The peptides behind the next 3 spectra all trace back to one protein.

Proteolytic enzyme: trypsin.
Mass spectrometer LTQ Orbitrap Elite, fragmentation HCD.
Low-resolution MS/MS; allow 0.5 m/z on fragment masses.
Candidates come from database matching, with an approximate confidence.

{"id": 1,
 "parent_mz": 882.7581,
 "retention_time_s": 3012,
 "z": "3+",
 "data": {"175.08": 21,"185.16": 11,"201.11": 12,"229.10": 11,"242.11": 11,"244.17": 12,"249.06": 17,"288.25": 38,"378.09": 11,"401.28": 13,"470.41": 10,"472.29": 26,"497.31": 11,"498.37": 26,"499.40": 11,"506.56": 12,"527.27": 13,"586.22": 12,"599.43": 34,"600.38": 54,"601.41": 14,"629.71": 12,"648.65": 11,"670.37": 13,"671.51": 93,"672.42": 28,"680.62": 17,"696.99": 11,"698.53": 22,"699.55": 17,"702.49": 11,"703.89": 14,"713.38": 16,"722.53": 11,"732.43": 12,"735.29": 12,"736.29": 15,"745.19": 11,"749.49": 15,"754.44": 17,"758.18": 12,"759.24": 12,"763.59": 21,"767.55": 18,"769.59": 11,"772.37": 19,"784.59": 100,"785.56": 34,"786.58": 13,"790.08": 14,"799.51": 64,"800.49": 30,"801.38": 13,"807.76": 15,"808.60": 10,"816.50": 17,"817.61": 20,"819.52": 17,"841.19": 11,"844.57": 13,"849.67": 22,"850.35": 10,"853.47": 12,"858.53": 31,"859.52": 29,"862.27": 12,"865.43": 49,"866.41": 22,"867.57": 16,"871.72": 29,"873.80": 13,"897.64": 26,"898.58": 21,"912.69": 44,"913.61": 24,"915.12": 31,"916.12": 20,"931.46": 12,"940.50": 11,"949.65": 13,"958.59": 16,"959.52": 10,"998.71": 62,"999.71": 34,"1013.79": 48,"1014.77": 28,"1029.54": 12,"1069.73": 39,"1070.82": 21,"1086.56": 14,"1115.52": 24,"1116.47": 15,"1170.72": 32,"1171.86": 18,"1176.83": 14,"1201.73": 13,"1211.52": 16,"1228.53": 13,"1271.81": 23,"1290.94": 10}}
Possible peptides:
1. TM[Oxidation]EEYNDTDIQNYTLTVTPILR	confident, 99%
Peak assignments: 799.51 [y7]; 1013.79 [y9]; 912.69 [y8]; 288.25 [y2]; 599.43 [y5]; 800.49 [y7 iso1]; 1014.77 [y9 iso1]; 498.37 [y4]; 1115.52 [b9]; 913.61 [y8 iso1]; 698.53 [y6]; 175.08 [y1]; 817.61 [b13^2]; 1211.52 [b10-NH3]; 1116.47 [b9 iso1]; 1176.83 [y10]; 401.28 [y3]; 1228.53 [b10]; 499.40 [y4 iso1]

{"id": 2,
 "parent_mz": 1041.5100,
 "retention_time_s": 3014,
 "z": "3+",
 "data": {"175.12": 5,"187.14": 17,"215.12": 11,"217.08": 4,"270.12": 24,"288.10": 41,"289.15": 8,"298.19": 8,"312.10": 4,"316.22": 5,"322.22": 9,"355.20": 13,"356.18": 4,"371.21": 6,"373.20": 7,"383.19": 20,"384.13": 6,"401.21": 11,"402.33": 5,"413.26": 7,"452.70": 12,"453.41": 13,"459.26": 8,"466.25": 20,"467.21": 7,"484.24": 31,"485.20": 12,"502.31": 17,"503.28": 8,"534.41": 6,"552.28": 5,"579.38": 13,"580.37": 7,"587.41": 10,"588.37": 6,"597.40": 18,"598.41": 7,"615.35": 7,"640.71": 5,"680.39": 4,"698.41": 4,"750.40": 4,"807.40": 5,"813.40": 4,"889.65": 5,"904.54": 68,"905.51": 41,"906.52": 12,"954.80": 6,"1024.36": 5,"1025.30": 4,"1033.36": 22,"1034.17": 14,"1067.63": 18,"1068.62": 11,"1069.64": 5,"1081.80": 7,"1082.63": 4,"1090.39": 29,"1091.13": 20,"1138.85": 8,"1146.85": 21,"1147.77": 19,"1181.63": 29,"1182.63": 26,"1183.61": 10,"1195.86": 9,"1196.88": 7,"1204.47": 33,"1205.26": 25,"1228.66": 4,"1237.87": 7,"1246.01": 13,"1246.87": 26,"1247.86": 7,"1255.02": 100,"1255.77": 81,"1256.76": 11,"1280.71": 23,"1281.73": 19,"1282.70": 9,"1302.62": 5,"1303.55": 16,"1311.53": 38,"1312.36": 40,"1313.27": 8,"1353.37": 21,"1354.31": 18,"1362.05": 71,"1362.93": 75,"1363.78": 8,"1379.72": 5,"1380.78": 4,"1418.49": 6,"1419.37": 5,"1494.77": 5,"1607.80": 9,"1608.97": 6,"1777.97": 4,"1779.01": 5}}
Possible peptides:
1. ADTITITDLNGTEGLNNVVNYPGYGAHFR	confident, 99%
Peak assignments: 1255.02 [y23^2]; 1362.05 [y25^2]; 904.54 [y8]; 905.51 [y8 iso1]; 288.10 [b3]; 1311.53 [y24^2]; 1204.47 [y22^2]; 484.24 [b5-H2O]; 1090.39 [y20^2]; 1181.63 [y10]; 1182.63 [y10 iso1]; 270.12 [b3-H2O]; 1280.71 [y11]; 1033.36 [y19^2]; 1146.85 [y21^2]; 383.19 [b4-H2O]; 1281.73 [y11 iso1]; 597.40 [b6-H2O]; 1067.63 [y9]; 502.31 [b5]; 187.14 [b2]; 452.70 [y8^2]; 485.20 [b5-H2O iso1]; 401.21 [b4]; 1068.62 [y9 iso1]; 587.41 [y5]; 1607.80 [y14]; 322.22 [y2]; 459.26 [y3]; 598.41 [b6-H2O iso1]; 615.35 [b6]; 384.13 [b4-H2O iso1]; 1608.97 [y14 iso1]; 1418.49 [y26^2]; 534.41 [y9^2]; 175.12 [y1]; 1779.01 [y16 iso1]; 807.40 [y7]; 889.65 [y16^2]; 1379.72 [y12]; 1380.78 [y12 iso1]; 813.40 [b8-H2O]; 750.40 [y6]; 698.41 [b7-H2O]; 1777.97 [y16]

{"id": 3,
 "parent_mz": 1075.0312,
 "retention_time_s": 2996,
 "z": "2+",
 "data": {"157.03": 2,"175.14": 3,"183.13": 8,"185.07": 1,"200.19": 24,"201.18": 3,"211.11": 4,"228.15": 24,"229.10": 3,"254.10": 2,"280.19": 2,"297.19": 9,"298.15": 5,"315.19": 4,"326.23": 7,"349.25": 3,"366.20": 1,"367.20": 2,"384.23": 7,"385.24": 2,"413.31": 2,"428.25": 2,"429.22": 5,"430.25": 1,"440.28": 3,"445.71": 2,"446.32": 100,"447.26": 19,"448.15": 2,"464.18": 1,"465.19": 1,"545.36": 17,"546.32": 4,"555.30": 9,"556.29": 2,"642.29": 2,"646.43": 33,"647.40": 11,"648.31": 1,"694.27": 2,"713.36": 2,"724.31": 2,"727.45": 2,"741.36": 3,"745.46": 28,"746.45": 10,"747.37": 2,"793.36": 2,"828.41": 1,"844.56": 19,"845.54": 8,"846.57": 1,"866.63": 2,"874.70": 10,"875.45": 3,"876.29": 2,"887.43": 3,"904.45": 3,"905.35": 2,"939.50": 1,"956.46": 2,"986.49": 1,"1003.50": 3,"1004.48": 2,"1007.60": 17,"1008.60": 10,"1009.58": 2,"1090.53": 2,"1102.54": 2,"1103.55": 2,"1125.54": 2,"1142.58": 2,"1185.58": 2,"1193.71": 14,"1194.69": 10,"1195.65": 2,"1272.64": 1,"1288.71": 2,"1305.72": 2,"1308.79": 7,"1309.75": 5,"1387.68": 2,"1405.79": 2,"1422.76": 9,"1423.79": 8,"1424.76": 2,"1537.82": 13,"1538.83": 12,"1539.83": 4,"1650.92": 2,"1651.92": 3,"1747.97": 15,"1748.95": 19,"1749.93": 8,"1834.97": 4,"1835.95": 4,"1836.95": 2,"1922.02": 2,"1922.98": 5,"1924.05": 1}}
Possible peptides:
1. NLSSPIDNDWYVVTVPSSR	confident, 99%
Peak assignments: 446.32 [y4]; 646.43 [y6]; 745.46 [y7]; 228.15 [b2]; 200.19 [a2]; 447.26 [y4 iso1]; 1748.95 [y15 iso1]; 844.56 [y8]; 1007.60 [y9]; 545.36 [y5]; 1747.97 [y15]; 1193.71 [y10]; 1537.82 [y13]; 1538.83 [y13 iso1]; 647.40 [y6 iso1]; 746.45 [y7 iso1]; 874.70 [y15^2]; 1008.60 [y9 iso1]; 1194.69 [y10 iso1]; 297.19 [b3-H2O]; 1422.76 [y12]; 1423.79 [y12 iso1]; 845.54 [y8 iso1]; 384.23 [b4-H2O]; 1308.79 [y11]; 429.22 [y4-NH3]; 1309.75 [y11 iso1]; 211.11 [b2-NH3]; 315.19 [b3]; 546.32 [y5 iso1]; 1834.97 [y16]; 1835.95 [y16 iso1]; 349.25 [y3]; 175.14 [y1]; 1922.02 [y17]; 428.25 [y4-H2O]; 1650.92 [y14]; 956.46 [b9]; 1142.58 [b10]; 430.25 [y4-NH3 iso1]

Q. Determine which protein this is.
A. Peptidase domain protein (Ccel_2583, B8I6R9, Ruminiclostridium cellulolyticum).

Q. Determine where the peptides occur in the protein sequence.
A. NLSSPIDNDWYVVTVPSSR (246-264), TMEEYNDTDIQNYTLTVTPILR (322-343), ADTITITDLNGTEGLNNVVNYPGYGAHFR (344-372).

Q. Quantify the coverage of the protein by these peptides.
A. 70 of 489 residues covered (14%).